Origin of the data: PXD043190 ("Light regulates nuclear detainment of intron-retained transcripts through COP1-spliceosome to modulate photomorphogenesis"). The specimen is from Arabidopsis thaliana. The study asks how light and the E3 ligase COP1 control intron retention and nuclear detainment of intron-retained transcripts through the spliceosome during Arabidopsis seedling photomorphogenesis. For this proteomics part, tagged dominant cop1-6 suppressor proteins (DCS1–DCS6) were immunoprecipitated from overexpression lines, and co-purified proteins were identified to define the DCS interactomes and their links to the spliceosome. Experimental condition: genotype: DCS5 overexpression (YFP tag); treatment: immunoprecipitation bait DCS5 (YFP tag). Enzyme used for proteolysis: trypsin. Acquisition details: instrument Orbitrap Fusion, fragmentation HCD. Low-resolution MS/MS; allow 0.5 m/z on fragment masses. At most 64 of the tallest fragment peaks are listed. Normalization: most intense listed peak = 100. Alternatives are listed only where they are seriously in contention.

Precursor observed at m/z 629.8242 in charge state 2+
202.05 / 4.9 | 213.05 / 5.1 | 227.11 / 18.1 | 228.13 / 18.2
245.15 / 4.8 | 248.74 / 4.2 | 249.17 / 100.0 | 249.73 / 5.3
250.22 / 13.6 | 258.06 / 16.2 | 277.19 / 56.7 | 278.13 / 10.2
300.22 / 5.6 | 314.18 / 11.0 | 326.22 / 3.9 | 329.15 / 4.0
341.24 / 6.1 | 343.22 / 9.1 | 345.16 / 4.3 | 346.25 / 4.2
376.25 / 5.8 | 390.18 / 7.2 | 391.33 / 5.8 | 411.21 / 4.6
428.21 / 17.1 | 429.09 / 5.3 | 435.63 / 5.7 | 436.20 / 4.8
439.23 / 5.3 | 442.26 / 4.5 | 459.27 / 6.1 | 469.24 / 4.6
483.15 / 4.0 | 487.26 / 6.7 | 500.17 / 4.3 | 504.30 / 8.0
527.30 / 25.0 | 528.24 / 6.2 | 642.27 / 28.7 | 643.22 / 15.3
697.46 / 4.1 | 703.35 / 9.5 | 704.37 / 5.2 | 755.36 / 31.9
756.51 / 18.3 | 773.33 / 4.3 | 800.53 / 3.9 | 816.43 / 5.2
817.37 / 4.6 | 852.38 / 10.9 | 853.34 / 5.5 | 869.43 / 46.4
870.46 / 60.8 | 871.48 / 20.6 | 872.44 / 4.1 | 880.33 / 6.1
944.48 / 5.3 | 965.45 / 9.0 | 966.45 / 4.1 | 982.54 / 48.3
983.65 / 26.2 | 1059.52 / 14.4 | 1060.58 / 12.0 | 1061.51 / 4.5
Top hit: YLLNLDVNSAH
Conf.: confident
Elemental formula: C56H87N15O18
Calculated monoisotopic mass: 1257.6354 Da
Share of listed intensity explained: 60%
Bonds covered: 8 of 10
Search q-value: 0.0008
Neutral mass: 1257.634 Da
Termini: one end was not made by the enzyme
Stretches of unproven order: Y1-L2, A10-H11
Peak annotations:
- a2, 249.17
- b2, 277.19
- y9, 982.54
- y8, 869.43
- y7, 755.36
- y6, 642.27
- y9 isotope, 983.65
- y5, 527.30
- y7 isotope, 756.51
- y2, 227.11
- y4, 428.21
- y6 isotope, 643.22
- y3, 314.18
- y8-NH3, 852.38
- y9-NH3, 965.45
- b4, 504.30
- b3, 390.18
- b4-NH3, 487.26
- y5 isotope, 528.24
- y8-NH3 isotope, 853.34
- y4 isotope, 429.09
- y4-NH3, 411.21
- y9-NH3 isotope, 966.45